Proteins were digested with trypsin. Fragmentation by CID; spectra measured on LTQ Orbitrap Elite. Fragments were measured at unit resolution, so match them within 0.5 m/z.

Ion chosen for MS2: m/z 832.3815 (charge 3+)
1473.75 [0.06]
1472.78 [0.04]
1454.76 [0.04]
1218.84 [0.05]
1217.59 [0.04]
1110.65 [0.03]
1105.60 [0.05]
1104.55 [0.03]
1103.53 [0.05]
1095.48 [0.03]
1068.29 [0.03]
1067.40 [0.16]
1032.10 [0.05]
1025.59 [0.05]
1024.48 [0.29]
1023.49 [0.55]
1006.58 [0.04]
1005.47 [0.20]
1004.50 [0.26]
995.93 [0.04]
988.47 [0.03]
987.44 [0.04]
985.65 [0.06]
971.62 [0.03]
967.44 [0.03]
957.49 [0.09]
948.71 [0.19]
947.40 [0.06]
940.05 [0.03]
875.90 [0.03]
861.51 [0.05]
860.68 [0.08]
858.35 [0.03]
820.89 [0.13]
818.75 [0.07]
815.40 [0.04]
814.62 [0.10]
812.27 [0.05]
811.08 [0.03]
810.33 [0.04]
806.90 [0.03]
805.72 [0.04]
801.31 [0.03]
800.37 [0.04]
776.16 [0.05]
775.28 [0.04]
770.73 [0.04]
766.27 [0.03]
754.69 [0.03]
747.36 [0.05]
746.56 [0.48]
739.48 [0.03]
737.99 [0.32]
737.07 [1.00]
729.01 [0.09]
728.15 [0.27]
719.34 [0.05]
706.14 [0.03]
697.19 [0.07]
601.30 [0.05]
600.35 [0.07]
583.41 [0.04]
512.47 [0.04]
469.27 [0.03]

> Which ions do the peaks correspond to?
947.40 is y8+ | 1004.50 is y9+ +G | 1217.59 is y11+ +NV | 1472.78 is y14+ +PGT | 737.07 is y14++ | 948.71 is y17++ +PYY | 1105.60 is y20++ +KGE | 600.35 is b6+ | 1023.49 is b9+ +PYY | 746.56 is b14++ | 985.65 is b19++ | 1067.40 is b20++ +Y | 1110.65 is b21++ +S | 987.44 is y9-NH3+ | 728.15 is y14-H2O++ | 1473.75 is b14-H2O+ | 1024.48 is b9+ isotope

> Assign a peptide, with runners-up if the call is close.
DAVKGEPYYPGTNVGNSYGYSEK
Probability correct: 99%
Alternative assignments: none

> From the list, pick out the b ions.
b6, b9, b14, b19, b20 and b21.

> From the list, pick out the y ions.
y8, y9, y11, y14, y17 and y20.

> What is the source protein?
Calcium-binding adhesion protein (SAMEA1402399_00753, A0AB74Q8X4), residues 1129 to 1151 (not unique: other genes encoding it, 5).

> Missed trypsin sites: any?
No cut occurred after K4, so the count is 1.